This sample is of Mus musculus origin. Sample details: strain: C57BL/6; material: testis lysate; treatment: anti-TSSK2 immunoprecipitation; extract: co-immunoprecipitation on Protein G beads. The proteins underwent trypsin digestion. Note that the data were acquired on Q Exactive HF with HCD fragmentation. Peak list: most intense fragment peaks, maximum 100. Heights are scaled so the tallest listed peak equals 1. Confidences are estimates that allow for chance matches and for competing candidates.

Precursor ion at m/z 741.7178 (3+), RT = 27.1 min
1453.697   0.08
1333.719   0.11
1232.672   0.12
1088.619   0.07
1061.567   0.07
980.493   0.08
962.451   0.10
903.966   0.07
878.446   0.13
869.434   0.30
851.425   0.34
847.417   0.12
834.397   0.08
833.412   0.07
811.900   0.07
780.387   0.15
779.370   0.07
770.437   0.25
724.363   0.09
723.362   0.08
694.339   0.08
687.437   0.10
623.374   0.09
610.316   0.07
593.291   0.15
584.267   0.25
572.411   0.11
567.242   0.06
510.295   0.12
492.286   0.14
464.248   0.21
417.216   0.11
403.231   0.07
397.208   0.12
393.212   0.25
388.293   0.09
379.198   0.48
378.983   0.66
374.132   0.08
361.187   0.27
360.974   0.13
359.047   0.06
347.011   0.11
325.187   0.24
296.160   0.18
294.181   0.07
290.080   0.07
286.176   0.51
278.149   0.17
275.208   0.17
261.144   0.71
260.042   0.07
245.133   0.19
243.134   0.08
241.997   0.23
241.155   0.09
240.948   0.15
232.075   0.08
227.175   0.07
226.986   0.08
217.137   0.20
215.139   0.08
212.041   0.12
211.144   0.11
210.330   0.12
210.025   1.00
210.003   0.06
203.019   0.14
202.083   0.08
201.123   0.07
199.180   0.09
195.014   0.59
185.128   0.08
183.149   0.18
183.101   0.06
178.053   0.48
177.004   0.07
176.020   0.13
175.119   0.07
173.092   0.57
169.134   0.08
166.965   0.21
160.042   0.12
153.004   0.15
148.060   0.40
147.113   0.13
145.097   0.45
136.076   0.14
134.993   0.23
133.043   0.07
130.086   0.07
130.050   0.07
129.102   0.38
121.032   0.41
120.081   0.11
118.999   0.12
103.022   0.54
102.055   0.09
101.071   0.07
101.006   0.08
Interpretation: TALMLAC[Carbamidomethyl]ETGSSNTVDALIKK
ID confidence: very high, 99%
Modified residues: carbamidomethylation on C7 | Calculated mass: 2222.1287 Da | Error: +1.3 ppm | Explained intensity: 19% | Bonds covered: 13 of 20 | Protein: Ankycorbin (Rai14, Q9EP71) | Position in protein: 187-207 | Observed mass: 2222.132 Da
Matched peaks: 173.092 (b2) | 286.176 (b3) | 145.097 (a2) | 129.102 (y1-18) | 275.208 (y2) | 147.113 (y1) | 1232.672 (y12) | 847.417 (y16^2) | 417.216 (b4) | 1333.719 (y13) | 572.411 (y5) | 687.437 (y6) | 102.055 (immonium E) | 388.293 (y3) | 811.900 (y15^2) | 133.043 (immonium C(cam)) | 903.966 (y17^2) | 1088.619 (y10) | 130.086 (y1-17)